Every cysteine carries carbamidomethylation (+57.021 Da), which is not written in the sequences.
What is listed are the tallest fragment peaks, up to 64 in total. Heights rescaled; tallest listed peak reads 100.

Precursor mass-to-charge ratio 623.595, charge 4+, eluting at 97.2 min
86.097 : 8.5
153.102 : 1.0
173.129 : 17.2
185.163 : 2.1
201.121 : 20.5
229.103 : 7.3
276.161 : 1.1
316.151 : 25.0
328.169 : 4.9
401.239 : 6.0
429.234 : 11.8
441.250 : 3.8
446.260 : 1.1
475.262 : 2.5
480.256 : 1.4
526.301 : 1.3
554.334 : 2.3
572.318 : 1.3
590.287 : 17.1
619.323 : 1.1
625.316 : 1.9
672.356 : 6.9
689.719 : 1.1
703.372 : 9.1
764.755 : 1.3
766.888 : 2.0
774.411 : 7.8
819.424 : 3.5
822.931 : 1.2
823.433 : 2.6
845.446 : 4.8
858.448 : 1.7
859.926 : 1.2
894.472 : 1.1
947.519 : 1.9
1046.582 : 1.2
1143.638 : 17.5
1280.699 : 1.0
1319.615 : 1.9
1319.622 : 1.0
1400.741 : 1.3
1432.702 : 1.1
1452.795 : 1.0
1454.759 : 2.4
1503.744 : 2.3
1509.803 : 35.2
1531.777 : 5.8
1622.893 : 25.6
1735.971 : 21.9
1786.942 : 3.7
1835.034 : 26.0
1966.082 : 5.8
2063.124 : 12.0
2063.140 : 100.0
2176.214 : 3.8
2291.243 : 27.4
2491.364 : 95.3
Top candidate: SLDIPMVILGTAHPVKFPEAVEK 70%; else SLDLPMVILGTAHPVKFPEAVEK 25%
What each peak is (top candidate): {"446.260": "y4+", "672.356": "y6+", "819.424": "y7+", "947.519": "y8+", "1046.582": "y9+", "1143.638": "y10+", "572.318": "y10++", "1280.699": "y11+", "1452.795": "y13+", "1509.803": "y14+", "1622.893": "y15+", "1735.971": "y16+", "1835.034": "y17+", "1966.082": "y18+", "2063.140": "y19+", "2176.214": "y20+", "2291.243": "y21+", "201.121": "b2+", "316.151": "b3+", "429.234": "b4+", "328.169": "y6-NH3++", "173.129": "a2+", "401.239": "a4+", "2491.364": "prec+", "441.250": "IPMV internal", "554.334": "PMVIL internal", "86.097": "immonium L/I"}

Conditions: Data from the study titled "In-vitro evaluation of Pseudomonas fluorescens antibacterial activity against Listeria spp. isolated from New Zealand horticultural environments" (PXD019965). The biological material was derived from Pseudomonas fluorescens. Conditions of this sample: material: cells; medium: BHI broth; time: 24 h growth; extract: whole-cell lysate, tryptic digest. The digestion used trypsin. The data come from TripleTOF 6600.